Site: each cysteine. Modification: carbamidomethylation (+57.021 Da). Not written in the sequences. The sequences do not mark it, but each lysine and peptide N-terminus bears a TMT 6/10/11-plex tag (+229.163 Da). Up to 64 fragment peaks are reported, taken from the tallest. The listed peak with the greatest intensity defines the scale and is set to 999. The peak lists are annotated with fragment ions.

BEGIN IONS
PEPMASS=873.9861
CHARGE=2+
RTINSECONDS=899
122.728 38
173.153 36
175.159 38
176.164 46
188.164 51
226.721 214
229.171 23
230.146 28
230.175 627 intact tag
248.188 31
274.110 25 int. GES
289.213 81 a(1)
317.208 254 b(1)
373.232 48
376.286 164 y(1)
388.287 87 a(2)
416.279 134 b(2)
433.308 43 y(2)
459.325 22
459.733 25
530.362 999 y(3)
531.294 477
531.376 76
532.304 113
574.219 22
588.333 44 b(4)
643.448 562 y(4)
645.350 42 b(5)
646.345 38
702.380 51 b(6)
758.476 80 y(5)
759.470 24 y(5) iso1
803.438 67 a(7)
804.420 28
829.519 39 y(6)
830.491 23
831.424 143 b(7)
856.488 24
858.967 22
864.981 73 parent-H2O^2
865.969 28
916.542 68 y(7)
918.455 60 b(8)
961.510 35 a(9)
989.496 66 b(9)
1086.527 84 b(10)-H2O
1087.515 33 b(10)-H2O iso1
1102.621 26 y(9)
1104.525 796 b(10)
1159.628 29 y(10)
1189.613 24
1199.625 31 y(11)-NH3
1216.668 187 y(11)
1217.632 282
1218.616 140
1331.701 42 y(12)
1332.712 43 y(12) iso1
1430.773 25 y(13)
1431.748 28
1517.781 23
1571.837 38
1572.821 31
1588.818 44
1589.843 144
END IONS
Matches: {"SVDGGGESADLPGK": "99%"}
Theoretical neutral mass: 1745.9201 Da
Intensity explained: 70%
Cleavages seen: 13 of 13
Protein match: Ras-related protein RABA1a (RABA1A, P28185)
Residues: 182-195
Measured neutral mass: 1745.958 Da
Residues the ladder does not order: none

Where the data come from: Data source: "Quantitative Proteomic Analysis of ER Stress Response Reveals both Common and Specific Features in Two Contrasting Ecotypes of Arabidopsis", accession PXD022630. Organism(s): Arabidopsis thaliana. Sample conditions: material: whole seedlings. Digestion enzyme: trypsin. The fragmentation method was HCD, and the measurements were made on Q Exactive.